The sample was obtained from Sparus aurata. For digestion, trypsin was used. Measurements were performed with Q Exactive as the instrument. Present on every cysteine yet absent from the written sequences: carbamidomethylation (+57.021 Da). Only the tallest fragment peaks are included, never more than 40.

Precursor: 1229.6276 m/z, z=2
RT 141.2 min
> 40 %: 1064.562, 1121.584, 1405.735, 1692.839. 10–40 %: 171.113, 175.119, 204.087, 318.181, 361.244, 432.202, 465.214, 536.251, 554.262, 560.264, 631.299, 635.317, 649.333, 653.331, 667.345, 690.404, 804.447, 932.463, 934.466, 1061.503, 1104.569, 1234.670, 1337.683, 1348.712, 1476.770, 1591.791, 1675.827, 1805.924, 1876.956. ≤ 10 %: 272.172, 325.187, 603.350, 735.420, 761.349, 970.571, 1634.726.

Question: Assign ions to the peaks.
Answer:
mz,ion
171.11,b2
318.18,b3
361.24,y3
635.32,b6-H2O
653.33,b6
690.40,y6
804.45,y7
1064.56,y9
1121.58,y10
1234.67,y11
1337.68,b13
1348.71,y12
1405.74,y13
1476.77,y14
1591.79,y15
1675.83,y16-NH3
1692.84,y16
1805.92,y17
1876.96,y18

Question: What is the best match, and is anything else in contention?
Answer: VAFYTALTDAGNLGPYNTDITLK 99%

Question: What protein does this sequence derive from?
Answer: C1q domain-containing protein (A0A671U0U7), residues 214 to 236; number of other genes with the same peptide: 2.